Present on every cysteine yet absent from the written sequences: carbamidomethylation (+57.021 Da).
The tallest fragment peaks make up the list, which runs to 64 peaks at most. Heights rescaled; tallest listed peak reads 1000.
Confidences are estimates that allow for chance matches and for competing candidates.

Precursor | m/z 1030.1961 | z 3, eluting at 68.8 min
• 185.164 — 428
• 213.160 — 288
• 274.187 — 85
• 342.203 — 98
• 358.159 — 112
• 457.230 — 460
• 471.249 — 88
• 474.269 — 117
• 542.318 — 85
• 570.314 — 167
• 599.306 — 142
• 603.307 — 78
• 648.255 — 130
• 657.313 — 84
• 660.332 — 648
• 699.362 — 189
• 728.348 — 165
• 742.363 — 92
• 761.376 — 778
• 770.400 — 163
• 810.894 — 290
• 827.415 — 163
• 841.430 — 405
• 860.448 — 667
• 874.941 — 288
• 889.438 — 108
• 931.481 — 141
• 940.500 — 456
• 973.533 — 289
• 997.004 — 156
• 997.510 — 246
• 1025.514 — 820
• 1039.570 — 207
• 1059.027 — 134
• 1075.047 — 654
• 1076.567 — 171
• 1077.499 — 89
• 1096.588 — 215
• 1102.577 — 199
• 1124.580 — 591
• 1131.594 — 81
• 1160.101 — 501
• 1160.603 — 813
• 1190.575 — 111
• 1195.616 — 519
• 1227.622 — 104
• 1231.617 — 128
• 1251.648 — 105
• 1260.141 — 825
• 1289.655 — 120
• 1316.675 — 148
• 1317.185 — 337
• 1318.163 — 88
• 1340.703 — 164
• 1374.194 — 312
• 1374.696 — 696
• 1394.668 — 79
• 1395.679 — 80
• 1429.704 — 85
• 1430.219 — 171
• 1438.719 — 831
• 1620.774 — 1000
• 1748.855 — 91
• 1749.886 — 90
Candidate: VIEDIEAAVVGMLKPEYEEIVTGEAEVR, 99%
Precursor mass error: -0.7 ppm; Explained intensity: 89%; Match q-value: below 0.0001; Source protein: Translation initiation factor IF-2 (infB, A0A0D8FYI4); Protein positions: 805-832; Precursor neutral mass: 3087.566 Da; Residues the ladder does not order: V1-I2, P15-E16, A25-E26, V27-R28
Peak assignments:
  185.164 a2
  213.160 b2
  274.187 y2
  342.203 b3
  358.159 internal IED
  457.230 b4
  471.249 internal IEDI
  474.269 y4
  542.318 a5
  570.314 b5
  603.307 y5
  648.255 internal PEYEE
  660.332 y6
  699.362 b6
  761.376 y7
  770.400 b7
  810.894 y14 2+
  841.430 b8
  860.448 y8
  874.941 y15 2+
  931.481 y16 2+
  940.500 b9
  973.533 y9
  997.004 y17 2+
  997.510 y17 2+ M+1
  1025.514 y18 2+
  1039.570 b10
  1075.047 y19 2+
  1096.588 b11
  1102.577 y10
  1124.580 y20 2+
  1160.101 y21 2+
  1160.603 y21 2+ M+1
  1195.616 y22 2+
  1227.622 b12
  1231.617 y11
  1260.141 y23 2+
  1316.675 y24 2+
  1317.185 y24 2+ M+1
  1340.703 b13
  1374.194 y25 2+
  1374.696 y25 2+ M+1
  1394.668 y12
  1395.679 y12 M+1
  1429.704 y26-H2O 2+
  1438.719 y26 2+
  1620.774 y14
  1748.855 y15

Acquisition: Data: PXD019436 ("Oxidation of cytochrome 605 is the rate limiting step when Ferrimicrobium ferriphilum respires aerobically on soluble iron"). The sample under study is from Ferrimicrobium acidiphilum DSM 19497. Sample conditions: strain: DSM 19497; material: cells. For digestion, trypsin was used. The measurements used Orbitrap Fusion as the mass spectrometer and HCD for fragmentation.